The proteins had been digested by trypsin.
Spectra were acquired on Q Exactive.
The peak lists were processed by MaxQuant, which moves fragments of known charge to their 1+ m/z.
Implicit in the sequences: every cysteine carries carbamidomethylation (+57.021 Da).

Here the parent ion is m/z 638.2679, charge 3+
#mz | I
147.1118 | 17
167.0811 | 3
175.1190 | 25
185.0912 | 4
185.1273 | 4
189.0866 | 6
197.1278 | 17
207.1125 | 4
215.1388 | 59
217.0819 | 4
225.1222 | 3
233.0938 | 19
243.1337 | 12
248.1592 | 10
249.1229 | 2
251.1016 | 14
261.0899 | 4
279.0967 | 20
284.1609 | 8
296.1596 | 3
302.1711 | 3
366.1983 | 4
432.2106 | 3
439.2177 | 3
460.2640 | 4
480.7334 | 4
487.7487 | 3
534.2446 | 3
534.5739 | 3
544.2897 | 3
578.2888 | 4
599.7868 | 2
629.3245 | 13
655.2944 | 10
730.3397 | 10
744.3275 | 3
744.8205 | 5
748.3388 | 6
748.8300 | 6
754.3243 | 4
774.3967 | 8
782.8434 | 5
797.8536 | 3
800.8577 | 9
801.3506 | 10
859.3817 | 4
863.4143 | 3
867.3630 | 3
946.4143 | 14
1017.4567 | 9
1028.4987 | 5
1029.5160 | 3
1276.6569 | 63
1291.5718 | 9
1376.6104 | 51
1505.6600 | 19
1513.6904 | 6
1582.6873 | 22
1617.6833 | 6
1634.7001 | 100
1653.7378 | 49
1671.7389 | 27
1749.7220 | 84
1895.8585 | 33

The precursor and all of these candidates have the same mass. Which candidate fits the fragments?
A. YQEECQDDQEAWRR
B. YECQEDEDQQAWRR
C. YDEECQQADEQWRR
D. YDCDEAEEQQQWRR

Answer C: YDEECQQADEQWRR.

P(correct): 99%
Fragment annotation:
- 175.1190: y1 +R
- 774.3967: y5
- 480.7334: y7 2+ +AD
- 1376.6104: y10 +CQQ
- 1505.6600: y11 +E
- 1634.7001: y12 +E
- 1749.7220: y13 +D
- 279.0967: b2 +YD
- 599.7868: y9-H2O 2+
- 744.3275: y11-H2O 2+
- 744.8205: y11-NH3 2+
- 1617.6833: y12-NH3
- 261.0899: b2-H2O
- 251.1016: a2